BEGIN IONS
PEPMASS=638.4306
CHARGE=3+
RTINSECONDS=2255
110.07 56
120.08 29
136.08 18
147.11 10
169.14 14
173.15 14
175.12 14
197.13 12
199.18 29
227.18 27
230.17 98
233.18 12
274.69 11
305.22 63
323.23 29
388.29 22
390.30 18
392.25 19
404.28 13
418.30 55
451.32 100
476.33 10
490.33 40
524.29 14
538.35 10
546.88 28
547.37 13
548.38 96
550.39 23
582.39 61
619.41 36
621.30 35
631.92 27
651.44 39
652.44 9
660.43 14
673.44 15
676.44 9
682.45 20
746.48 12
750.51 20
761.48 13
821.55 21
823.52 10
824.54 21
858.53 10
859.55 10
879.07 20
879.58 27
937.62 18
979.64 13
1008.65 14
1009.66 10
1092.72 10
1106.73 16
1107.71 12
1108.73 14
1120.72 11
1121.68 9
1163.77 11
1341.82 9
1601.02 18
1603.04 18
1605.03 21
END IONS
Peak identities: [(451.32, "y1 +K[+304.2071]"), (550.39, "y2 +V"), (651.44, "y3 +T"), (750.51, "y4 +V"), (821.55, "y5 +A"), (418.30, "b1 +[+304.2071]-I"), (979.64, "b3 +K[+304.2071]E"), (490.33, "b3++"), (1092.72, "b4 +I"), (546.88, "b4++"), (1163.77, "b5 +A"), (582.39, "b5++"), (631.92, "b6++ +V"), (682.45, "b7++ +T"), (538.35, "b4-NH3++"), (673.44, "b7-H2O++"), (390.30, "a1"), (746.48, "int. K[+304.2071]EIA"), (305.22, "tag ion")]
Proposed sequence: [+304.2071]-IK[+304.2071]EIAVTVK[+304.2071]
Probability correct: 99%
Mods: a TMTpro tag on the N-terminus, a TMTpro tag on K2 and a TMTpro tag on K9
Formula: C70[13C]21H160N14[15N]6O22
Monoisotopic mass: 1912.2543 Da
Precursor mass error: +8.2 ppm
Cleavages seen: 7 of 8
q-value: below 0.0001
Source protein: T-complex protein 1 subunit eta (Cct7, P80313)
Location: 136-144
Organism: Mus musculus
Order not shown by the fragments: K2-E3

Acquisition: Sample source (organism): Mus musculus. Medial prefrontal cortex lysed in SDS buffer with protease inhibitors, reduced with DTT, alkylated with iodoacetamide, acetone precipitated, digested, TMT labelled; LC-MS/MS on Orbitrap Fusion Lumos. Digestion was done with trypsin. Acquisition was done on Orbitrap Fusion Lumos.